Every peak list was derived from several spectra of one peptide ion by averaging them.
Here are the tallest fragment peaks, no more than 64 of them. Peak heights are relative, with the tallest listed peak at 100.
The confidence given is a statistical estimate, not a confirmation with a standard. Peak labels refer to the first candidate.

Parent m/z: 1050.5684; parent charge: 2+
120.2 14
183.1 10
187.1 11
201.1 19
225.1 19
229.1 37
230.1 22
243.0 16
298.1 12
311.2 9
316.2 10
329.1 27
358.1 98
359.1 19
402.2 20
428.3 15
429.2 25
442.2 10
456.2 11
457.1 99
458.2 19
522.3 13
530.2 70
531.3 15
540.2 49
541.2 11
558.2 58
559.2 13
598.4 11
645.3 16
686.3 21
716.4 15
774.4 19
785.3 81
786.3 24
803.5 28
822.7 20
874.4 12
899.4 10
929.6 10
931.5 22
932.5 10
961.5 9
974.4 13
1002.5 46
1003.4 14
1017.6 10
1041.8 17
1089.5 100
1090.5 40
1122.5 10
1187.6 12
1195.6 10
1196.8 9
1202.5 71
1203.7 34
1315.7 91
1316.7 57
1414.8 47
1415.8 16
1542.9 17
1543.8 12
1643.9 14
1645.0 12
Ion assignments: 402.2 y3, 530.2 y5, 645.3 y6, 716.4 y7, 803.5 y8, 931.5 y9, 1002.5 y10, 1089.5 y11, 1202.5 y12, 1315.7 y13, 1414.8 y14, 1542.9 y15, 1643.9 y16, 822.7 y16^2, 929.6 y18^2, 243.0 b2, 358.1 b3, 457.1 b4, 558.2 b5, 686.3 b6, 785.3 b7, 456.2 y4-NH3, 225.1 b2-H2O, 540.2 b5-H2O, 429.2 a4, 359.1 b3 isotope, 458.2 b4 isotope, 531.3 y5 isotope, 541.2 b5-H2O isotope, 559.2 b5 isotope, 786.3 b7 isotope, 932.5 y9 isotope, 1003.4 y10 isotope, 1090.5 y11 isotope, 1203.7 y12 isotope, 1316.7 y13 isotope, 1415.8 y14 isotope, 1543.8 y15 isotope, 1645.0 y16 isotope
Top hit: [Acetyl]-SLDVTQVLLSAQSADGAVRK
Certainty: 99%
Share of listed intensity explained: 79%
Cleavages seen: 15 of 19

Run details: organism=Zea mays. Fragmentation = HCD. Fragment tolerance: 0.5 m/z.